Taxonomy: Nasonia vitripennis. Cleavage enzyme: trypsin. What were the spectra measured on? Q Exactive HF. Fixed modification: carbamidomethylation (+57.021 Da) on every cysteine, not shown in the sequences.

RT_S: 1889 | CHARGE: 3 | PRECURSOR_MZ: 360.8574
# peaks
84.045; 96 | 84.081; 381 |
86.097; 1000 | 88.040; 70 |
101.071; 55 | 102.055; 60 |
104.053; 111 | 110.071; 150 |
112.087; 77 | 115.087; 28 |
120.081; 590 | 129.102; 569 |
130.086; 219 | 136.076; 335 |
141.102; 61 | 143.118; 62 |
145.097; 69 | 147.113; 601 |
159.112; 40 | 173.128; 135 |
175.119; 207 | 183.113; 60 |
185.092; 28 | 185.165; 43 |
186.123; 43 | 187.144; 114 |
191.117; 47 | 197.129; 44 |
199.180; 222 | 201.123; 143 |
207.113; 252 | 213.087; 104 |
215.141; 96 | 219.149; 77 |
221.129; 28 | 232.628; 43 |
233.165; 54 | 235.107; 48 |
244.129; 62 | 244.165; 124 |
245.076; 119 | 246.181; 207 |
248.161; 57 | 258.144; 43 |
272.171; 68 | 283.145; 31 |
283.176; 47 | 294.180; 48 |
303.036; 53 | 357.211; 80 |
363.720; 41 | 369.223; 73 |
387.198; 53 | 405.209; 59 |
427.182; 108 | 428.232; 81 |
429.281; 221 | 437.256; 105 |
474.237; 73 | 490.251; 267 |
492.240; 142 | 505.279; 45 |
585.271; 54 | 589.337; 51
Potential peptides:
* DKTFVDEVK 99%
Molecular formula: C48H77N11O17
Calculated mass: 1079.5499 Da
Intensity explained: 39%
Backbone bonds with an ion: 5 of 8
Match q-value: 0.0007
Source protein: Alanine--tRNA ligase (A0A7M7QGL2)
Residues: 514-522
Taxon: Nasonia vitripennis
Measured neutral mass: 1079.550 Da
Order taken from the database: D1-K2, T3-F4, D6-E7
Annotated peaks:
- y1, 147.113
- Imm-F, 120.081
- y1-H2O, 129.102
- Imm-K-NH3, 84.081
- y4, 490.251
- y1-NH3, 130.086
- y2, 246.181
- b4, 492.240
- Imm-E-H2O, 84.045
- y3-H2O, 357.211
- b4-H2O, 474.237
- a1, 88.040
- b2, 244.129
- Imm-E, 102.055